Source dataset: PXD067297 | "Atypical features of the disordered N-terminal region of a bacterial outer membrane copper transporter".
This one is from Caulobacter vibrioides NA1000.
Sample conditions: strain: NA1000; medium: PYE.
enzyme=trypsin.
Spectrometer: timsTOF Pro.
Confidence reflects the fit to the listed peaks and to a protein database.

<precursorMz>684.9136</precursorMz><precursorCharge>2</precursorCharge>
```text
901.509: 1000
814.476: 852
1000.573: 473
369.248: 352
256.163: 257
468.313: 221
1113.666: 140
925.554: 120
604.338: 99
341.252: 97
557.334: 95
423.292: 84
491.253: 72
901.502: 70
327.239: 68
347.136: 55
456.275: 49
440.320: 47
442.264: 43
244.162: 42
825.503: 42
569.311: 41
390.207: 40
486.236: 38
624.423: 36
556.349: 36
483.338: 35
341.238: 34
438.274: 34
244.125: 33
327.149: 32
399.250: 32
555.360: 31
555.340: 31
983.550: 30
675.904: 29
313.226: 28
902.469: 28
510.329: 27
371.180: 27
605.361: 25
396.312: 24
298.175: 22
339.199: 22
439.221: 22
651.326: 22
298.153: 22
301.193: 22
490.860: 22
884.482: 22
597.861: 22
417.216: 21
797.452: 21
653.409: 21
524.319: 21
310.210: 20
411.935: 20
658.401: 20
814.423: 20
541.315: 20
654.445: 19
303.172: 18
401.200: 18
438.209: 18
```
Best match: GVVLVSPLLTSAGR
Match confidence: 99%
Molecular formula: C61H109N17O18
Mass error: -0.7 ppm
Matched intensity: 73%
Bonds covered: 8 of 13
Protein match: Carboxypeptidase S1 (CCNA_03531, A0A0H3CDB9)
Residues: 239-252
Protein's organism: Caulobacter vibrioides
Neutral mass: 1367.813 Da
Residues the ladder does not order: G1-V3, P7-L8, A12-R14
Annotation: y3+ at 303.172, y4+ at 390.207, y5+ at 491.253, y6+ at 604.338, y8+ at 814.476, y9+ at 901.509, y10+ at 1000.573, y11+ at 1113.666, y11++ at 557.334, b3+ at 256.163, b4+ at 369.248, b5+ at 468.313, b6+ at 555.340, y8-NH3+ at 797.452, y9-NH3+ at 884.482, y10-NH3+ at 983.550, y12-H2O++ at 597.861, a4+ at 341.252, a5+ at 440.320, precursor-H2O++ at 675.904, internal SPL at 298.175